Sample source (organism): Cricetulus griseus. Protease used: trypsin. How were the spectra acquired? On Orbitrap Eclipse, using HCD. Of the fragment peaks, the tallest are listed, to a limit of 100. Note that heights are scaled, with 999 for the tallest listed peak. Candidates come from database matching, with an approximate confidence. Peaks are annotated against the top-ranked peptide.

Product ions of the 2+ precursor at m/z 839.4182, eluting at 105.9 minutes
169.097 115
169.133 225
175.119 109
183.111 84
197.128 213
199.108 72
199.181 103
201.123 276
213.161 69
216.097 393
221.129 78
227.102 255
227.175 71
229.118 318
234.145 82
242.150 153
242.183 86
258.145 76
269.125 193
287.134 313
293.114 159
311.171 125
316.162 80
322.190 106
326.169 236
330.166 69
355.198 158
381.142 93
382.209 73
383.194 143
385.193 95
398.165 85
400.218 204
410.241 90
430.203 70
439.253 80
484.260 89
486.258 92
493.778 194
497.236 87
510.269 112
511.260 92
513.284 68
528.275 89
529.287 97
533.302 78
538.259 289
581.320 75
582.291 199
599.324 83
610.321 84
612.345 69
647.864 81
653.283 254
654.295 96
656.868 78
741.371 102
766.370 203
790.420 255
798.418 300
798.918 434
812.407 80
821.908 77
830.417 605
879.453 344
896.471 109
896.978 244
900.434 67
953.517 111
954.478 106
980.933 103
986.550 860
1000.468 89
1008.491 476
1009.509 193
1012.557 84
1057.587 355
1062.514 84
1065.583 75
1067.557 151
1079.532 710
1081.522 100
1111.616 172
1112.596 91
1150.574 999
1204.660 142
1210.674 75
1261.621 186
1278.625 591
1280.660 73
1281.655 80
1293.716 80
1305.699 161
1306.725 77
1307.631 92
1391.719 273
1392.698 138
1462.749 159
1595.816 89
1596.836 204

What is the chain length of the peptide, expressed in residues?
Residues: 15.

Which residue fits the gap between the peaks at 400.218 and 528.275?
The two peaks differ by 128.057; this matches glutamine (Q), residue mass 128.059.

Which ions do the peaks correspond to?
175.119 -> y1, 322.190 -> y2, 538.259 -> y4, 653.283 -> y5, 766.370 -> y6, 879.453 -> y7, 1008.491 -> y8, 1079.532 -> y9, 1150.574 -> y10, 1278.625 -> y11, 1391.719 -> y12, 1462.749 -> y13, 216.097 -> b2, 287.134 -> b3, 400.218 -> b4, 528.275 -> b5, 1062.514 -> y9-NH3, 1261.621 -> y11-NH3, 269.125 -> b3-H2O, 382.209 -> b4-H2O, 383.194 -> b4-NH3, 510.269 -> b5-H2O, 582.291 -> b6-NH3, 830.417 -> prec-H2O(2+), 199.181 -> LI-CO internal, 227.175 -> LI internal, 242.150 -> LQ internal

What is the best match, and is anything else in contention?
QSALQAAELIDSEFR
Certainty: 90%
Likely also present: VETGVLKPGMVVTFAPVNVTTEVK (3+, m/z 839.13): 229.118 -> b2, 330.166 -> b3, 986.550 -> y9, 1057.587 -> y10, 1111.616 -> b11, 1204.660 -> y11, 1210.674 -> b12, 1305.699 -> y12